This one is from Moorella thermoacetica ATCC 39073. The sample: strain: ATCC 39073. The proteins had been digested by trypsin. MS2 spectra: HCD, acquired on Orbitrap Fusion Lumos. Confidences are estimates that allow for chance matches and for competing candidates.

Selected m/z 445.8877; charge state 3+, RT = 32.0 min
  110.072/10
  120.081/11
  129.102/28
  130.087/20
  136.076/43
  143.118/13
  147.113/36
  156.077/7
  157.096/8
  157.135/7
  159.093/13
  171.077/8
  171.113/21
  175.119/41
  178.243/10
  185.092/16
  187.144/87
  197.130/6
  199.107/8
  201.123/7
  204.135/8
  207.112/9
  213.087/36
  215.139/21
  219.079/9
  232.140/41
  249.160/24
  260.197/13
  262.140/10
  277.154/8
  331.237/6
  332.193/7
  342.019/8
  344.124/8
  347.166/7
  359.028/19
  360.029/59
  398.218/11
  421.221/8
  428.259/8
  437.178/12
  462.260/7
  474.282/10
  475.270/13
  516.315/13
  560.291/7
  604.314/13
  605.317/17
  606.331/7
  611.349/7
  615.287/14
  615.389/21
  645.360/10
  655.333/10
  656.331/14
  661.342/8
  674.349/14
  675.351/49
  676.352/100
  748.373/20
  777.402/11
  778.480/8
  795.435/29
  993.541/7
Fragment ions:
110.072,H immonium
129.102,a2
156.077,y1
157.096,b2
159.093,W immonium
560.291,y5
661.342,y6
748.373,y7
Top hit: VGSTGWSTGPHLH 65%; or something else 35%